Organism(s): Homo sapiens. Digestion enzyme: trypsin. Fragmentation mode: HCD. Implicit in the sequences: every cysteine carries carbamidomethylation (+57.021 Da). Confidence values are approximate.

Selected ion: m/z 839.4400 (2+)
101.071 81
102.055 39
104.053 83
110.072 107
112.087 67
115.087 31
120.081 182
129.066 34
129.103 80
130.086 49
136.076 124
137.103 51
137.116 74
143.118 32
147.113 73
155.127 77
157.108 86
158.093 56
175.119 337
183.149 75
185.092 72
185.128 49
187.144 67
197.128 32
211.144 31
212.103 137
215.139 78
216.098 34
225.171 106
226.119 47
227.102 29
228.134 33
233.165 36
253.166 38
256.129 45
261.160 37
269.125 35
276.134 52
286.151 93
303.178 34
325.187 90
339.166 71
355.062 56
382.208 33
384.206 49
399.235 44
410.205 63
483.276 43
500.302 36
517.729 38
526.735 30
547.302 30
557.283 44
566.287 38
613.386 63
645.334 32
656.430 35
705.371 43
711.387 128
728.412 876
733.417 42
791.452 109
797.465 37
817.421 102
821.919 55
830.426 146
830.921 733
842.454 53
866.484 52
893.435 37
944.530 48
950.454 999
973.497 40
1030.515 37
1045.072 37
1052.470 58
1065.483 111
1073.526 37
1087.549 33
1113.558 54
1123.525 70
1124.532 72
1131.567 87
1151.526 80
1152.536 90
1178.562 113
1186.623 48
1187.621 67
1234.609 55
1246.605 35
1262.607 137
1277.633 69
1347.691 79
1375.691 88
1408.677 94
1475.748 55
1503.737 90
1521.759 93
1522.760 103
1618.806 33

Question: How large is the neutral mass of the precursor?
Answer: It is 1676.865 Da, since (m/z − 1.00728) × 2 gives that value.

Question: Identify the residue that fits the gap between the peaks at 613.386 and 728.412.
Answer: It works out to 115.026, which fits aspartate (D) (residue mass 115.027).

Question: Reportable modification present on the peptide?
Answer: No.

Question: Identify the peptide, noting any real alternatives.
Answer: RIMVLDGGMGTMIQR, probability 0.90

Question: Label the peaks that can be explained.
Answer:
| m/z | ion |
|---|---|
| 175.119 | y1 |
| 303.178 | y2 |
| 547.302 | y4 |
| 705.371 | y6 |
| 893.435 | y8 |
| 950.454 | y9 |
| 1065.483 | y10 |
| 1178.562 | y11 |
| 1277.633 | y12 |
| 1408.677 | y13 |
| 1521.759 | y14 |
| 500.302 | b4 |
| 613.386 | b5 |
| 728.412 | b6 |
| 842.454 | b8 |
| 973.497 | b9 |
| 1030.515 | b10 |
| 1131.567 | b11 |
| 566.287 | b11²⁺ |
| 1262.607 | b12 |
| 1375.691 | b13 |
| 1503.737 | b14 |
| 157.108 | y1-H2O |
| 158.093 | y1-NH3 |
| 286.151 | y2-NH3 |
| 399.235 | y3-NH3 |
| 253.166 | b2-NH3 |
| 384.206 | b3-NH3 |
| 483.276 | b4-NH3 |
| 711.387 | b6-NH3 |
| 1113.558 | b11-H2O |
| 557.283 | b11-H2O²⁺ |
| 1234.609 | a12 |
| 1347.691 | a13 |
| 1475.748 | a14 |
| 830.426 | p-H2O²⁺ |
| 830.921 | p-NH3²⁺ |
| 101.071 | Imm-Q |
| 104.053 | Imm-M |
| 112.087 | Imm-R-NH3 |
| 1522.760 | y14 isotope |

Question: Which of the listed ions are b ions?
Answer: b4, b5, b6, b8, b9, b10, b11, b12, b13 and b14.